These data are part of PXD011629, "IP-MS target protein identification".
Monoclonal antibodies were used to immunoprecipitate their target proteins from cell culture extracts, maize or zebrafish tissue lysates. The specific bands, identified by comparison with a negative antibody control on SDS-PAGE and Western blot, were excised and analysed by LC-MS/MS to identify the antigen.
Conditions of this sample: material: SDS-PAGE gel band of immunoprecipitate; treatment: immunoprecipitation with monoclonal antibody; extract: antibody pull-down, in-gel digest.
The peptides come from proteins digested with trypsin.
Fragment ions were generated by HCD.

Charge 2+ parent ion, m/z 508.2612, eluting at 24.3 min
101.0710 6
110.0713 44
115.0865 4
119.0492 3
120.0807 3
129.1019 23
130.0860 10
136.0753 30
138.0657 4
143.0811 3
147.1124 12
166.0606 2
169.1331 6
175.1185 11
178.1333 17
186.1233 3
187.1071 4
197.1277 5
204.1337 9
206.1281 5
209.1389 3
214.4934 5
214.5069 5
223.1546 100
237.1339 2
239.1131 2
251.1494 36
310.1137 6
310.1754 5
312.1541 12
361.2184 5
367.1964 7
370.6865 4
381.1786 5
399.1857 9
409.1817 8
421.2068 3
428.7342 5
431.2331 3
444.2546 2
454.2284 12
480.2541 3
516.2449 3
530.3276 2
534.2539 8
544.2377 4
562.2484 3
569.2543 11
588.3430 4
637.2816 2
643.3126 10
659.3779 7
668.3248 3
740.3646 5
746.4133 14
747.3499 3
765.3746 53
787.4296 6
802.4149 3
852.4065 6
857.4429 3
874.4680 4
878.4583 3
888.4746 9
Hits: {"HIPVDSYGK": "90%"}
Chemical formula: C46H70N12O14; Precursor error: -5.5 ppm; Bonds covered: 8 of 8; Species: Homo sapiens; Residues the ladder does not order: none
Assignments: y1 (147.1124), y2 (204.1337), y3 (367.1964), y4 (454.2284), y5 (569.2543), y6 (668.3248), y7 (765.3746), y8 (878.4583), b2 (251.1494), y1-18 (129.1019), y1-17 (130.0860), y2-18 (186.1233), y2-17 (187.1071), a2 (223.1546), internal PV-28 (169.1331), internal PV (197.1277), internal PVD (312.1541), internal PVDS (399.1857), internal PVDSY (562.2484), imm. H (110.0713), imm. Y (136.0753)